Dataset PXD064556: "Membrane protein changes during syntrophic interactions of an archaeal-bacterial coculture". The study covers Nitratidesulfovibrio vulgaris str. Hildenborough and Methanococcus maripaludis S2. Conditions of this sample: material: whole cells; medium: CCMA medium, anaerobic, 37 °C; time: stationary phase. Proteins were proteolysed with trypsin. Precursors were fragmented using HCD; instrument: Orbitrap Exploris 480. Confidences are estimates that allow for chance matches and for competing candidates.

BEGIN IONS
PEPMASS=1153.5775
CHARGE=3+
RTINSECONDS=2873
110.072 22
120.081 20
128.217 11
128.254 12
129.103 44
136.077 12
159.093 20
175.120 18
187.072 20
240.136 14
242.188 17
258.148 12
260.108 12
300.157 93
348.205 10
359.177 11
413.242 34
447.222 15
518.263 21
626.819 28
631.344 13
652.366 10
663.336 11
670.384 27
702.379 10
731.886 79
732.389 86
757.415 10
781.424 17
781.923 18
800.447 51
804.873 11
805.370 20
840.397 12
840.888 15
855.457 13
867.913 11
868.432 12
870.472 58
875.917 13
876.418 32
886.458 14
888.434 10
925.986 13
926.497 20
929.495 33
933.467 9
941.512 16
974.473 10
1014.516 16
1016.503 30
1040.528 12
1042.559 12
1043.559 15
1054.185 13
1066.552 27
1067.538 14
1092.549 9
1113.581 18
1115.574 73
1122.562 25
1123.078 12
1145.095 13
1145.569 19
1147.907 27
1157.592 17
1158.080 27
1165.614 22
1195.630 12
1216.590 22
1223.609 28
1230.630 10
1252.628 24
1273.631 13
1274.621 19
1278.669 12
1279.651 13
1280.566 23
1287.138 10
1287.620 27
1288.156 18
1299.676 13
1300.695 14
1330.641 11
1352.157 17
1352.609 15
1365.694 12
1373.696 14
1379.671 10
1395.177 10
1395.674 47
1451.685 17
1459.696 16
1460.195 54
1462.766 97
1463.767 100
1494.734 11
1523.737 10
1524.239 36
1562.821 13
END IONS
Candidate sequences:
  DALLKESEQMAYNDAAFVPLHWEPLSWAAR | 99%
Molecular formula: C158H232N40O46S; Calculated mass: 3457.6765 Da; Share of listed intensity explained: 59%; Cleavages seen: 22 of 29; Organism: Nitratidesulfovibrio vulgaris; Stretches of unproven order: D1-A2, N13-D14, P24-A29
Fragment annotation:
| m/z | ion |
|---|---|
| 175.120 | y1 |
| 800.447 | y7 |
| 929.495 | y8 |
| 1115.574 | y9 |
| 1252.628 | y10 |
| 626.819 | y10(2+) |
| 1365.694 | y11 |
| 1462.766 | y12 |
| 731.886 | y12(2+) |
| 781.424 | y13(2+) |
| 925.986 | y16(2+) |
| 1040.528 | y18(2+) |
| 1157.592 | y20(2+) |
| 1287.138 | y22(2+) |
| 1395.177 | y24(2+) |
| 1459.696 | y25(2+) |
| 1523.737 | y26(2+) |
| 187.072 | b2 |
| 300.157 | b3 |
| 413.242 | b4 |
| 670.384 | b6 |
| 757.415 | b7 |
| 886.458 | b8 |
| 1014.516 | b9 |
| 1145.569 | b10 |
| 1216.590 | b11 |
| 1379.671 | b12 |
| 804.873 | b14(2+) |
| 840.397 | b15(2+) |
| 875.917 | b16(2+) |
| 652.366 | b6-H2O |
| 868.432 | b8-H2O |
| 1147.907 | parent-NH3(3+) |
| 240.136 | int(KE-H2O) |
| 242.188 | int(LK) |
| 258.148 | int(KE) |
| 260.108 | int(QM) |
| 348.205 | int(PLH) |
| 110.072 | imm H |
| 120.081 | imm F |
| 136.077 | imm Y |
| 159.093 | imm W |
| 732.389 | y12(2+) iso1 |
| 781.923 | y13(2+) iso1 |
| 805.370 | b14(2+) iso1 |
| 1460.195 | y25(2+) iso1 |
| 1463.767 | y12 iso1 |
| 1524.239 | y26(2+) iso1 |